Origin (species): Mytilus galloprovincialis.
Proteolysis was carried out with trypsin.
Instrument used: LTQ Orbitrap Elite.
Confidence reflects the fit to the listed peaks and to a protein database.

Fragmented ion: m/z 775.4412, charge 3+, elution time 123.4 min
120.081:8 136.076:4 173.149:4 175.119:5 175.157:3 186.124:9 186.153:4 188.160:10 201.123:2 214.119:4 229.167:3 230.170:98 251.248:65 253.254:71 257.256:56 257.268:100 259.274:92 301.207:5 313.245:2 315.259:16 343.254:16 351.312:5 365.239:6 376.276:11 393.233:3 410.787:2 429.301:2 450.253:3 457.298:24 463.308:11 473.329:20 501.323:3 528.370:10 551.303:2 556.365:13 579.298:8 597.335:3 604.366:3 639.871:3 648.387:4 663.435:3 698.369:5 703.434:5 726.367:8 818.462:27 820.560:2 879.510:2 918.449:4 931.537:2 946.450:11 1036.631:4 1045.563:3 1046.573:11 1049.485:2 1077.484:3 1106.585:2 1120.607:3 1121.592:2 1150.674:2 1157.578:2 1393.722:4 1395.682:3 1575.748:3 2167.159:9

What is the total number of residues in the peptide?
Its length is 14 residues.

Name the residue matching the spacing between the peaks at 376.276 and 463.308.
Difference 87.032, in line with serine (S) (residue mass 87.032).

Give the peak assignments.
imm(F) 120.081
whole tag 230.170
a1 315.259
b1 343.254
y1 376.276
y3^2+ 410.787
a2 429.301
b2 457.298
y2 463.308
a3 528.370
b3 556.365
y7^2+ 639.871
b4 703.434
b5 818.462
y3 820.560
b6 931.537
y5 1036.631
b7 1046.573
y6 1150.674

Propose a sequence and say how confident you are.
1. (tmt)-LNVFDIDQNSEK(tmt)SK(tmt) (confident, 99%)

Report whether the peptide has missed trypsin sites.
1, after K12.

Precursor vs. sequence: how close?
The calculated value is m/z 775.4403, and the resulting error is +1.1 ppm.

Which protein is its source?
ZP domain-containing protein (MGAL_10B052630, A0A8B6FDI6), residues 516 to 529.